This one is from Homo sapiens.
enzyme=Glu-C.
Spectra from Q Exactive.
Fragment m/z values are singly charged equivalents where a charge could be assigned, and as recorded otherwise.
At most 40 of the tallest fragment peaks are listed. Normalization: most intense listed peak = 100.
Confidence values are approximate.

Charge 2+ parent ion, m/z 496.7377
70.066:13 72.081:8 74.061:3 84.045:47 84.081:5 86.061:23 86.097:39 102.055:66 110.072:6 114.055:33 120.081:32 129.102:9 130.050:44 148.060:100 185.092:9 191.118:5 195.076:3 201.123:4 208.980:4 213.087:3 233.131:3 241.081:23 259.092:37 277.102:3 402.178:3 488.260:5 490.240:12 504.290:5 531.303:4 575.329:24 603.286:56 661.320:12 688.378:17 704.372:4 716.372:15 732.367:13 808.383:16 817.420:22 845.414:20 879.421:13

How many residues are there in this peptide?
Residues: 8.

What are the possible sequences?
  (+42.01)-AAFRDIEE	99%

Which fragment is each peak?
148.060 [y1 +E], 277.102 [y2 +E], 661.320 [y5 +RDI], 808.383 [y6 +F], 879.421 [y7 +A], 114.055 [b1 +(+42.01)-A], 185.092 [b2 +A], 488.260 [b4 +FR], 603.286 [b5 +D], 716.372 [b6 +I], 845.414 [b7 +E], 130.050 [y1-H2O], 259.092 [y2-H2O], 86.061 [a1], 688.378 [a6], 817.420 [a7], 490.240 [int(AFRD)], 84.045 [immonium E-H2O], 86.097 [immonium L/I], 102.055 [immonium E], 120.081 [immonium F]

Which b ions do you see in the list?
b1, b2, b4, b5, b6 and b7.

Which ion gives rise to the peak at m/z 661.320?
The m/z 661.320 peak is y5, meaning the last 5 residues (RDIEE), charge 1+.

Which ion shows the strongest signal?
The ion at m/z 148.060 is y1, corresponding to the last residue (E), charge 1+.